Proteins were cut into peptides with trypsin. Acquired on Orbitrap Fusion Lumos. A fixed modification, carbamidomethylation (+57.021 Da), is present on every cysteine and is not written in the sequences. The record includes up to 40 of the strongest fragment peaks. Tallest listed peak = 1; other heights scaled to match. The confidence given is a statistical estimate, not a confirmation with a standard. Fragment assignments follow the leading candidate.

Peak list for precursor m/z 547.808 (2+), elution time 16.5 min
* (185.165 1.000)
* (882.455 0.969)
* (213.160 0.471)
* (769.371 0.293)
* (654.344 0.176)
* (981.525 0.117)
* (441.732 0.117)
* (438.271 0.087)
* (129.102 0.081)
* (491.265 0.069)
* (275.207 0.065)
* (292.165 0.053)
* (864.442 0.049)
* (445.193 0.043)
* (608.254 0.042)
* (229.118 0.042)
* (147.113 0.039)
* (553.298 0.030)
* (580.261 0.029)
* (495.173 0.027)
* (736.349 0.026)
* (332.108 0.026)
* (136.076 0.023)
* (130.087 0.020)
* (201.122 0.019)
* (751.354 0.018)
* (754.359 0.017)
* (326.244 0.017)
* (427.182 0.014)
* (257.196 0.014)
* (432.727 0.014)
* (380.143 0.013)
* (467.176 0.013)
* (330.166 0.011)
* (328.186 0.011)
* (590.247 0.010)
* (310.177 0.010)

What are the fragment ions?
a2: 185.165
y7: 882.455
b2: 213.160
y8: 981.525
y7^2: 441.732
y3: 438.271
y1-18: 129.102
y8^2: 491.265
y2: 275.207
int(YK): 292.165
y7-18: 864.442
int(SEVE): 445.193
int(EV): 229.118
y1: 147.113
immonium Y: 136.076
y1-17: 130.087
int(EV-28): 201.122
y2-18: 257.196
y7-18^2: 432.727

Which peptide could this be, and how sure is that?
LVSEVEYKK, firm

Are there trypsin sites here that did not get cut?
Uncut after K8; total 1.

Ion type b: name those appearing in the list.
b2.